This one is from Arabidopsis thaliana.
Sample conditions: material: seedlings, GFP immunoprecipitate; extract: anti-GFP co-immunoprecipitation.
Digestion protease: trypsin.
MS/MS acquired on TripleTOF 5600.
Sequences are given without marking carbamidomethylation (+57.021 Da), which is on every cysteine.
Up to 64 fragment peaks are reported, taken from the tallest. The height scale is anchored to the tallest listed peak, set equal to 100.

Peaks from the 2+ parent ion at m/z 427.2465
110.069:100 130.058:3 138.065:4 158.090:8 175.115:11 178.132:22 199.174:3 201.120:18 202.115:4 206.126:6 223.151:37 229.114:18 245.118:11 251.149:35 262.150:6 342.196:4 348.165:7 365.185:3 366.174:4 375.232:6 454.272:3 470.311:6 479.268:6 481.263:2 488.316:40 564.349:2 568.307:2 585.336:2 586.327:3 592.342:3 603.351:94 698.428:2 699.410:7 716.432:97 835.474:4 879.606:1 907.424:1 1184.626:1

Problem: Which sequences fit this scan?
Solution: HLDLLSR - 99%

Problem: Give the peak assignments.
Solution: 110.069 immonium H, 716.432 y6, 603.351 y5, 488.316 y4, 223.151 a2, 251.149 b2, 201.120 int. LS, 158.090 y1-NH3, 348.165 b3-H2O, 699.410 y6-NH3, 262.150 y2, 375.232 y3, 470.311 y4-H2O, 366.174 b3, 592.342 b5, 564.349 a5, 585.336 y5-H2O